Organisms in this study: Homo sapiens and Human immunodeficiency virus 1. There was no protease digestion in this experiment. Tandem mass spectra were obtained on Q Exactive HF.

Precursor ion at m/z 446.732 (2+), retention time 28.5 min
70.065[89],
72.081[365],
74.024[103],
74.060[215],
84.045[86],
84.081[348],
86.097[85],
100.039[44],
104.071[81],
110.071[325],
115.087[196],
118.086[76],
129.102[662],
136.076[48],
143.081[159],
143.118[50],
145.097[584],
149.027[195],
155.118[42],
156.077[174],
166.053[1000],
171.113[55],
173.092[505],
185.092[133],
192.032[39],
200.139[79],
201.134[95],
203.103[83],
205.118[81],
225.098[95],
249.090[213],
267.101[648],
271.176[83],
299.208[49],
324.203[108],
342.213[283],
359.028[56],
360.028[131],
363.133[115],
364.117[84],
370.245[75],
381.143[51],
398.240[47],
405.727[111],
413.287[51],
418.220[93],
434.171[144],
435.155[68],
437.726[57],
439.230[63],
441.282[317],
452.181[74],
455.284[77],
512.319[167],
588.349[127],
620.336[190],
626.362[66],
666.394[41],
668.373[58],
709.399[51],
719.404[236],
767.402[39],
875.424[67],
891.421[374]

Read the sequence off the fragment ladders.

Charge 2+ and m/z 446.732 put the neutral mass of the precursor at 891.449 Da.

The y series goes from the C-terminus, and its starting value is water plus a proton (19.018):
y1 166.053: +147.035 = M(+15.99)
y2 267.101: +101.048 = T
y3 381.143: +114.042 = N
y4 452.181: +71.038 = A
Difference between MH+ and the last y ion: 440.28 = unidentified residues

b ions: N-terminus first, starting mass one proton (1.007):
b2 143.081: +142.074 = maybe A + A
b3 271.176: +128.095 = K
b4 342.213: +71.037 = A
b5 441.282: +99.069 = V
b6 512.319: +71.037 = A
b7 626.362: +114.043 = N
The whole peptide (MH+ - H2O) lies 248.08 above the last b ion, matching tentatively M(+15.99) + T, order unknown

Reading, N- to C-terminus: [gap 142.074]KAVANTM(ox) (unresolved stretches are given as masses).

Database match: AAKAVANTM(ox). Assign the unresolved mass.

The gap of 142.074 is AA, calculated 142.074.
Whole peptide: calculated 891.448 Da, measured 891.449.

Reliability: 0.99
Explained peaks:
166.053 y1
267.101 y2
72.081 immonium V
84.081 immonium K-NH3
441.282 b5
342.213 b4
74.060 immonium T
249.090 y2-H2O
115.087 a2
512.319 b6
143.081 b2
434.171 y4-H2O
363.133 y3-H2O
324.203 b4-H2O
364.117 y3-NH3
271.176 b3
203.103 y2-CH4SO
200.139 int. AK
370.245 int. AKAV
452.181 y4
435.155 y4-NH3
626.362 b7
437.726 parent-H2O^2+
171.113 int. AV
381.143 y3
709.399 b8-H2O
413.287 a5
143.118 int. AV-CO
299.208 int. KAV